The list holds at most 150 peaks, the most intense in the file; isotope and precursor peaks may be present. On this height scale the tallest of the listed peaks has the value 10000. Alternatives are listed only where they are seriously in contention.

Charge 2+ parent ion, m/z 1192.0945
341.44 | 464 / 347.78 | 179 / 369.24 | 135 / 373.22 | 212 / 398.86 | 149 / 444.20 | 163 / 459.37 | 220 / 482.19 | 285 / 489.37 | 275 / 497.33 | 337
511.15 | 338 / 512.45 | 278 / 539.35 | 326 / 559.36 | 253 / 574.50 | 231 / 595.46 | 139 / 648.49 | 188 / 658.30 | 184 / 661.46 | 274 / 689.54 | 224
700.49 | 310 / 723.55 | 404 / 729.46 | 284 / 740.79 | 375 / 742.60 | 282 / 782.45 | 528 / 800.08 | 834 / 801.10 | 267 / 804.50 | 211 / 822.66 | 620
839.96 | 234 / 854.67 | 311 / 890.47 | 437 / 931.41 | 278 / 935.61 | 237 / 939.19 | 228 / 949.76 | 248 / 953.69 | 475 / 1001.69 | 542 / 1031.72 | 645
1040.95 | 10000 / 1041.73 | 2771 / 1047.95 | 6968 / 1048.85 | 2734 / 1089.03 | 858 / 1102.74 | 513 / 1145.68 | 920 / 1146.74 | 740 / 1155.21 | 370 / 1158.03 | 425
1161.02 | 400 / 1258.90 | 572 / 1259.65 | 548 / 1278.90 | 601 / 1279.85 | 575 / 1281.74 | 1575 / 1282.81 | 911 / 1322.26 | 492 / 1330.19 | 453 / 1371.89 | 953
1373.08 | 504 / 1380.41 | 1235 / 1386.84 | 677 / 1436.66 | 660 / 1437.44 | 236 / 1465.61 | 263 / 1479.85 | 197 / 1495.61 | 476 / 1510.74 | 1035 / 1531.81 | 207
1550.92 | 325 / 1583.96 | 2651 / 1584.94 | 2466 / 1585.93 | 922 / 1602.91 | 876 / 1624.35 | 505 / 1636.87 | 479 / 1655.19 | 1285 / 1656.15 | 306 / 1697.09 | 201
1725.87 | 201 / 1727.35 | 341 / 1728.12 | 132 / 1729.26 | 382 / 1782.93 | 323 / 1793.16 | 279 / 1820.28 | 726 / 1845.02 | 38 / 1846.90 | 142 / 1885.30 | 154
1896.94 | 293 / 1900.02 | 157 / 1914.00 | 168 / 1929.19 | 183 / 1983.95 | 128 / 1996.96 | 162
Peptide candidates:
1. EC[Carbamidomethyl]PPC[Propionamide]AAPDLLGGPSVFIFPPK | 90%
Chemical formula: C110H167N25O30S2; Mass error: -0.3 ppm; Intensity explained: 34%; Bond coverage: 11 of 21; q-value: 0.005
Annotation:
341.44	y3
1031.72	y9
1089.03	y10
1145.68	y11
1258.90	y12
1371.89	y13
1583.96	y15
1655.19	y16
1047.95	y20^2
658.30	b5
729.46	b6
800.08	b7
1782.93	b17
1636.87	y16-H2O
369.24	b3-H2O
782.45	b7-H2O
801.10	b7 M+1
1146.74	y11 M+1
1373.08	y13 M+1
1584.94	y15 M+1
1656.15	y16 M+1

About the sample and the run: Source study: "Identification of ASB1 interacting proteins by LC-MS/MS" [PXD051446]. Sample organism: Mus musculus. Sample details: material: testis; treatment: anti-ASB1 immunoprecipitation; extract: immunoprecipitate, in-gel tryptic digest. Enzymatic digestion was performed using trypsin. Mass spectrometer used: LTQ Orbitrap Velos. Fragment masses are of low resolution, good to about 0.5 m/z.